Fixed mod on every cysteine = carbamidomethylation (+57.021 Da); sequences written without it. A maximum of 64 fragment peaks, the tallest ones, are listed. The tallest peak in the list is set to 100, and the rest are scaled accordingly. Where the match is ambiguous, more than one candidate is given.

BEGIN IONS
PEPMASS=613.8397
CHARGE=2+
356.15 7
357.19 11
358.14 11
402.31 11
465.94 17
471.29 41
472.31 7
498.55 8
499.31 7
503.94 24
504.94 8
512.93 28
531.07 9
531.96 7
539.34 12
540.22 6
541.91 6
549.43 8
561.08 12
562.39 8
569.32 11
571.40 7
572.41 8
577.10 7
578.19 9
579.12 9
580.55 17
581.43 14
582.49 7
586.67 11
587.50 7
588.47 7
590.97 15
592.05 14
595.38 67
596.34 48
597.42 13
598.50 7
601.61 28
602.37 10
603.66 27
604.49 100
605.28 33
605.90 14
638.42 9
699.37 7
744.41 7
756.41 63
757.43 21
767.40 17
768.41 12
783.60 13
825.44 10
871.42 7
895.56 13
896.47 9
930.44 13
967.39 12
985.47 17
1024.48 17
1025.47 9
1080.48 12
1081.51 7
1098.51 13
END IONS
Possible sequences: {"KLNDGPAEAAIK": "firm"}
Modifications: none; Chemical formula: C53H91N15O18; Error: -1.5 ppm; Share of listed intensity explained: 33%; Bond coverage: 9 of 11; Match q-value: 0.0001; Precursor neutral mass: 1225.665 Da; Order not fixed by the main ion series: P6-A7
Annotated peaks: 356.15 (b3); 402.31 (y4); 471.29 (b4); 472.31 (b4 isotope); 531.07 (y5); 604.49 (prec-H2O²⁺); 699.37 (y7); 756.41 (y8); 757.43 (y8 isotope); 825.44 (b8); 871.42 (y9); 967.39 (b10); 985.47 (y10); 1080.48 (b11); 1098.51 (y11)

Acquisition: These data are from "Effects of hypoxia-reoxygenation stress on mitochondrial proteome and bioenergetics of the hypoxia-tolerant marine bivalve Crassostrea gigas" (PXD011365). Species: Magallana gigas. Sample conditions: material: gill mitochondria; extract: phosphoprotein-enriched mitochondrial proteins. The sample was digested using trypsin. Fragments were measured at unit resolution, so match them within 0.5 m/z.